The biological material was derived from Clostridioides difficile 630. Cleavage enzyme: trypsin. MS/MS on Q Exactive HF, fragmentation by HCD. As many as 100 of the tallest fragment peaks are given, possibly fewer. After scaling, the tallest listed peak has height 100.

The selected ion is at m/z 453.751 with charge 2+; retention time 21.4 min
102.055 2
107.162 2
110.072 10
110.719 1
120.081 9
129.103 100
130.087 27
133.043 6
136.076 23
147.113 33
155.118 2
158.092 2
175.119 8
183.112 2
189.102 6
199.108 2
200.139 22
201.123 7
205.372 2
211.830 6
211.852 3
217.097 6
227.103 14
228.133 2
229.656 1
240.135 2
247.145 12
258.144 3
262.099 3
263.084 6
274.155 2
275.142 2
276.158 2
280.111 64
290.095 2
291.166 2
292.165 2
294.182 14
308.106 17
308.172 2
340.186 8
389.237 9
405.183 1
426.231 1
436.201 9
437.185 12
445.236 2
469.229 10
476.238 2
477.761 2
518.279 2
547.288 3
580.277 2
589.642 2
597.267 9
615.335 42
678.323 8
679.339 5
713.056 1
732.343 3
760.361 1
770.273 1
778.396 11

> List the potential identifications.
#1 KYPELEK: firm, 99%

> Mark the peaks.
y1-H2O at 129.103 | y5 at 615.335 | y1 at 147.113 | y1-NH3 at 130.087 | Imm-Y at 136.076 | y6 at 778.396 | internal PELE at 469.229 | y3 at 389.237 | internal PEL at 340.186 | y2-H2O at 258.144 | b2 at 292.165 | b2-NH3 at 275.142 | y4 at 518.279 | Imm-E at 102.055 | y5++ at 308.172 | b2-H2O at 274.155 | p-NH3++ at 445.236 | y2 at 276.158